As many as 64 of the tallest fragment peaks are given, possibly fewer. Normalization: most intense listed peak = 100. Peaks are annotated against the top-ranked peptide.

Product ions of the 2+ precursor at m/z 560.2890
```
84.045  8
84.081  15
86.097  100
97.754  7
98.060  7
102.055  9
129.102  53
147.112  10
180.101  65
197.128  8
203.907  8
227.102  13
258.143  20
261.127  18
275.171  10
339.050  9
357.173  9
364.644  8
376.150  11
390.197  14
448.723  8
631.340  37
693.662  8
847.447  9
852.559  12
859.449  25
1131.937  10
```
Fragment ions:
| m/z | ion |
|---|---|
| 147.112 | y1 +K |
| 275.171 | y2 +Q |
| 390.197 | y3 +D |
| 631.340 | y5 +LQ |
| 859.449 | y7 +DI |
| 261.127 | b2 +IM(+15.99) |
| 376.150 | b3 +D |
| 129.102 | y1-H2O |
| 258.143 | y2-NH3 |
| 197.128 | b2-CH4SO |
| 357.173 | int(LQD) |
| 84.045 | immonium Q-NH3 |
| 84.081 | immonium K-NH3 |
| 86.097 | immonium L/I |
Proposed peptides:
1. IM(+15.99)DILQDQK (0.99)
Molecular formula: C47H82N12O17S | Calculated mass: 1118.5642 Da | Precursor neutral mass: 1118.563 Da | Order not fixed by the main ion series: I1-M2, L5-Q6

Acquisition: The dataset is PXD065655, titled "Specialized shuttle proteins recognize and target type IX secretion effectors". Organism of origin: Flavobacterium johnsoniae. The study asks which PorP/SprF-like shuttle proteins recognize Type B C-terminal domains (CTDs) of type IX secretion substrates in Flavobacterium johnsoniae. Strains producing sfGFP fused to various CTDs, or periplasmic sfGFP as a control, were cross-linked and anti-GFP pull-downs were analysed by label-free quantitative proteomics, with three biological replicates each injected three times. Conditions of this sample: strain: CJ1827 (streptomycin-resistant derivative of ATCC 17061); material: cell lysate; medium: Casitone Yeast Extract (CYE); extract: anti-GFP co-immunoprecipitation after DSSO cross-linking. The digest was prepared with trypsin. Run on Q Exactive Plus. Fragments with a clear isotope pattern were recalculated as singly charged ions.